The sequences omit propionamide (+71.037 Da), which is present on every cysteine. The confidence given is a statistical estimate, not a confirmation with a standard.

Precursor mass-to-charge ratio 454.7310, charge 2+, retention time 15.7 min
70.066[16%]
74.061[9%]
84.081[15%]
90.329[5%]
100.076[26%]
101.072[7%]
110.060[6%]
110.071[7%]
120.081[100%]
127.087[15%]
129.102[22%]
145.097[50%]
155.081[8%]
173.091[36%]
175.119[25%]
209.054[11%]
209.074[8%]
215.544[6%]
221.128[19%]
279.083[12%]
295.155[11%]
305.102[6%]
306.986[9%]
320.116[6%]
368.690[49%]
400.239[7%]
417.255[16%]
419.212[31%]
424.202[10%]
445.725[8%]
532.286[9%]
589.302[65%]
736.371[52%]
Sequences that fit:
1) ATFGDNKR, probability 99%
Error: -4.1 ppm; Matched intensity: 71%; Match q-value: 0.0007; Protein match: Prolyl endopeptidase-like (Prepl, Q8C167); Neutral mass: 907.447 Da; Residues whose order the peaks leave open: N6-K7
What each peak is: {"74.061": "imm T", "84.081": "imm K-NH3", "120.081": "imm F", "145.097": "a2", "155.081": "b2-H2O", "173.091": "b2", "175.119": "y1", "295.155": "y5(2+)", "368.690": "y6(2+)", "417.255": "y3", "419.212": "y7(2+)", "445.725": "precursor-H2O(2+)", "532.286": "y4", "589.302": "y5", "736.371": "y6"}

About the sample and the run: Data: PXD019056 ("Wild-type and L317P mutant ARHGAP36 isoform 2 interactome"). Species sampled: Mus musculus. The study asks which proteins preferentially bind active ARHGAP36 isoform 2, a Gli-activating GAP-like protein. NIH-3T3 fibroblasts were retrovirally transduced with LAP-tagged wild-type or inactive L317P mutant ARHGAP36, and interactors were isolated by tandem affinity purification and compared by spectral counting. Recorded for this sample: strain: NIH-3T3; material: fibroblast cells; treatment: retroviral transduction of ARHGAP36-LAP; time: 24 hours after transduction; medium: DMEM with 10% calf serum; extract: LAP tandem affinity purification (anti-GFP and S-protein beads), on-bead digest. The protein sample was treated with trypsin for digestion.